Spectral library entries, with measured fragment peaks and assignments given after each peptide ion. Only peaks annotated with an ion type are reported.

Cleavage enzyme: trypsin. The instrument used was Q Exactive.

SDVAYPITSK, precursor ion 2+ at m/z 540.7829
129.102 100 y1-H2O+
130.087 12 y1-NH3+
136.076 46 imm. Y
147.113 20 y1+
175.071 16 a2+
203.066 33 b2+
216.136 5 y2-H2O+
234.146 11 y2+
274.140 5 a3+
294.182 9 int(PIT-H2O)
302.135 27 b3+
312.192 15 int(PIT)
332.160 6 int(AYP)
335.192 47 y3+
373.170 8 b4+
448.276 5 y4+
527.321 9 y5-H2O+
545.329 68 y5+
708.392 21 y6+
779.430 20 y7+
Confidence: confident